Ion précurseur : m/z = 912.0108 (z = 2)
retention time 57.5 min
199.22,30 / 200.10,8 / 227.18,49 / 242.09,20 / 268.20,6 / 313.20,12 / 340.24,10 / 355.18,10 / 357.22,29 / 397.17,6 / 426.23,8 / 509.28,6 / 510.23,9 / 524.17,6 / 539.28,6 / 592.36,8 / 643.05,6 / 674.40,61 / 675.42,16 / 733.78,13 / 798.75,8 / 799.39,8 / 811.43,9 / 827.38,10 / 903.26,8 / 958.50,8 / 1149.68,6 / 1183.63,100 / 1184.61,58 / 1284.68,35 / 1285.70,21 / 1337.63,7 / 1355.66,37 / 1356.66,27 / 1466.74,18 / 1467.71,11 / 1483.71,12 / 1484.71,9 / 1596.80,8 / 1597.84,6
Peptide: LLLQATPQFHPGYPLK
Confidence: 99%
Molecular formula: C88H135N21O21
Calculated monoisotopic mass: 1822.0141 Da
Precursor mass error: -3.9 ppm
Explained intensity: 83%
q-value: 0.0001
Protein's organism: Homo sapiens
Precursor neutral mass: 1822.007 Da
Matched peaks: 357.22 -> y3 | 674.40 -> y6 | 811.43 -> y7 | 958.50 -> y8 | 1183.63 -> y10 | 592.36 -> y10^2 | 1284.68 -> y11 | 643.05 -> y11^2 | 1355.66 -> y12 | 1483.71 -> y13 | 1596.80 -> y14 | 798.75 -> y14^2 | 227.18 -> b2 | 340.24 -> b3 | 539.28 -> b5 | 1149.68 -> b10 | 1466.74 -> b13 | 242.09 -> y2-H2O | 1337.63 -> y12-H2O | 199.22 -> a2 | 903.26 -> p-H2O^2 | 675.42 -> y6+i | 1184.61 -> y10+i | 1356.66 -> y12+i | 1467.71 -> b13+i | 1484.71 -> y13+i | 1597.84 -> y14+i

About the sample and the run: Sample from Homo sapiens. Conditions of this sample: material: skeletal muscle biopsy; clinical group: healthy (no neuromuscular disorder); extract: whole tissue protein lysate, tryptic digest. Proteolysis was carried out with trypsin. Run on Orbitrap Fusion Lumos, fragmented with HCD. Fragment m/z values are accurate only to about 0.5.